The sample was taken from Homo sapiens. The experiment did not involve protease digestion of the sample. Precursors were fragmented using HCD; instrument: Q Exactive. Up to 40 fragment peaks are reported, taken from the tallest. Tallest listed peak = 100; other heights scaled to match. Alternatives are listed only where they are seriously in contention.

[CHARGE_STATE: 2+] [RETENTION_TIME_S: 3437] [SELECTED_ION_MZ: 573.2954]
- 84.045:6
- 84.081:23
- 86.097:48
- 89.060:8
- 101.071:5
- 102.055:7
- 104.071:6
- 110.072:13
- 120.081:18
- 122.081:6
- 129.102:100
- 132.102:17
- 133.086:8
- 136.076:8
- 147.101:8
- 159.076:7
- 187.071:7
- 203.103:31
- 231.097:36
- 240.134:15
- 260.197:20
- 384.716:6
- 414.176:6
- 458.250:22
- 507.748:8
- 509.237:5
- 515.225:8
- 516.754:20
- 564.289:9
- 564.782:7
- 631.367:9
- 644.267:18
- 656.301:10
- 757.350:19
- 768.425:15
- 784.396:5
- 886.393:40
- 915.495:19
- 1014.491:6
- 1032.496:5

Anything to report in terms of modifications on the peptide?
No modification to report.

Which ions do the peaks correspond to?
{"132.102": "y1 +I", "260.197": "y2 +K", "631.367": "y5 +ELE", "768.425": "y6 +H", "384.716": "y6^2", "915.495": "y7 +F", "458.250": "y7^2", "231.097": "b2 +TE", "515.225": "b4 +FH", "644.267": "b5 +E", "757.350": "b6 +L", "886.393": "b7 +E", "1014.491": "b8 +K", "507.748": "b8^2", "203.103": "a2", "564.289": "p-H2O^2", "564.782": "p-NH3^2", "414.176": "internal EFH", "509.237": "internal HELE", "84.045": "E-H2O immonium", "84.081": "K-NH3 immonium", "86.097": "L/I immonium", "102.055": "E immonium", "110.072": "H immonium", "120.081": "F immonium"}

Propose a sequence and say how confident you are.
TEFHELEKI
Probability: 99%

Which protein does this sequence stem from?
Wee1-like protein kinase (WEE1, P30291), residues 297 to 305.

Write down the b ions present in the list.
b2, b4, b5, b6, b7 and b8.

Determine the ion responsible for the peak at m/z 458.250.
The ion at m/z 458.250 is y7^2, corresponding to the last 7 residues (FHELEKI), charge 2+.

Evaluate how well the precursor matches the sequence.
The calculated m/z comes out at 573.2955, for an error of -0.2 ppm.